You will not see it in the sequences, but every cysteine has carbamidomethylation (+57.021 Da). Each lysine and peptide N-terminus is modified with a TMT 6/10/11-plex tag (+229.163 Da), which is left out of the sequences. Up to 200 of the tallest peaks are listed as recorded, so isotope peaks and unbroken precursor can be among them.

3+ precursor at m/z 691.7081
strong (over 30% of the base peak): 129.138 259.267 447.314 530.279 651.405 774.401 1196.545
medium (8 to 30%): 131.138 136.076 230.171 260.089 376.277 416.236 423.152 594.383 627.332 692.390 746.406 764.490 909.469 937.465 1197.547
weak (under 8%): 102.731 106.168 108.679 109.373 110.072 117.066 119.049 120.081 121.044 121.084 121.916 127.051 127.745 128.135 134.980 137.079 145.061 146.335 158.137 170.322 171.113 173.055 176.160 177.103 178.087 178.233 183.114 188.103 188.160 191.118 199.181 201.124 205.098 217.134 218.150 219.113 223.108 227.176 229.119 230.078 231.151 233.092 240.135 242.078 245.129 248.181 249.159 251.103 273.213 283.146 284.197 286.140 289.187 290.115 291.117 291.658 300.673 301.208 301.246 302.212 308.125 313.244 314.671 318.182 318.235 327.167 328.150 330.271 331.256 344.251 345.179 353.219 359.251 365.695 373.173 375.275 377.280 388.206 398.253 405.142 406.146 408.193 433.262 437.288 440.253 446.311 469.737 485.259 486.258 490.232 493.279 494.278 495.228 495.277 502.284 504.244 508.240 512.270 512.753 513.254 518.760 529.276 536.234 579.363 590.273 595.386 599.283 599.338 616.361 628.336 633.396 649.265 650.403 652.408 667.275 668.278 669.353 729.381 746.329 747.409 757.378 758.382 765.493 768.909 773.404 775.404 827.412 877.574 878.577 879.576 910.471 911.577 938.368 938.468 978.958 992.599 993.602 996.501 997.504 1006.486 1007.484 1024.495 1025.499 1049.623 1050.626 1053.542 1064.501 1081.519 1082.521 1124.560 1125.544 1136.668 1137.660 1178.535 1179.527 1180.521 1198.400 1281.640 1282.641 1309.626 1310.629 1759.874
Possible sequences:
1. ADNPFYSGDLLGFAK [99%]
Mods: only the fixed ones | Formula: C91[13C]8H147N19[15N]2O27 | Monoisotopic mass: 2072.0984 Da | Bond coverage: 14 of 14 | Protein match: Spore coat protein F (cotF, P23261) | Order taken from the database: none
Marked peaks: 376.277 y1 +K, 447.314 y2 +A, 594.383 y3 +F, 651.405 y4 +G, 764.490 y5 +L, 877.574 y6 +L, 992.599 y7 +D, 1049.623 y8 +G, 301.208 b1 +A, 416.236 b2 +D, 530.279 b3 +N, 627.332 b4 +P, 774.401 b5 +F, 937.465 b6 +Y, 1024.495 b7 +S, 1081.519 b8 +G, 1196.545 b9 +D, 1309.626 b10 +L, 359.251 y1-NH3, 633.396 y4-H2O, 512.270 b3-H2O, 513.254 b3-NH3, 757.378 b5-NH3, 1006.486 b7-H2O, 1064.501 b8-NH3, 1178.535 b9-H2O, 273.213 a1, 502.284 a3, 599.338 a4, 746.406 a5, 909.469 a6, 996.501 a7, 1281.640 a10, 117.066 int. SG-CO, 127.051 int. SG-H2O, 145.061 int. SG, 171.113 int. LG, 173.055 int. GD, 177.103 int. GF-CO, 191.118 int. FA-CO, 199.181 int. LL-CO, 201.124 int. DL-CO, 205.098 int. GF, 217.134 int. PF-CO, 219.113 int. FA, 223.108 int. YS-CO, 227.176 int. LL, 229.119 int. DL, 230.078 int. DN, 233.092 int. YS-H2O, 242.078 int. SGD-H2O, 245.129 int. PF, 251.103 int. YS, 260.089 int. SGD, 284.197 int. LLG, 286.140 int. GDL, 290.115 int. YSG-H2O, 308.125 int. YSG, 318.182 int. LGF, 373.173 int. SGDL, 408.193 int. PFY, 423.152 int. YSGD, 495.228 int. PFYS, 667.275 int. PFYSGD, 120.081 F immonium, 136.076 Y immonium, 230.171 whole tag, 128.135 tag reporter, 129.138 tag reporter, 131.138 tag reporter, 121.084 F immonium iso1, 137.079 Y immonium iso1, 291.117 int. YSG-H2O iso1, 302.212 b1 iso1, 377.280 y1 iso1, 595.386 y3 iso1, 628.336 b4 iso1, 652.408 y4 iso1, 668.278 int. PFYSGD iso1, 747.409 a5 iso1, 758.382 b5-NH3 iso1, 765.493 y5 iso1, 775.404 b5 iso1, 878.577 y6 iso1, 879.576 y6 iso2, 910.471 a6 iso1, 938.468 b6 iso1, 993.602 y7 iso1, 997.504 a7 iso1, 1007.484 b7-H2O iso1, 1025.499 b7 iso1, 1050.626 y8 iso1, 1082.521 b8 iso1, 1179.527 b9-H2O iso1, 1180.521 b9-H2O iso2, 1197.547 b9 iso1, 1282.641 a10 iso1, 1310.629 b10 iso1

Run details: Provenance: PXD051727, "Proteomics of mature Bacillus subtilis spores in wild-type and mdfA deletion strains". Material from Bacillus subtilis PY79 was analysed. The sample: strain: PY79; material: mature spores; extract: high pH reversed-phase peptide fraction; fraction: 6. Proteins were cut into peptides with trypsin. The experiment used Orbitrap Fusion as its mass spectrometer.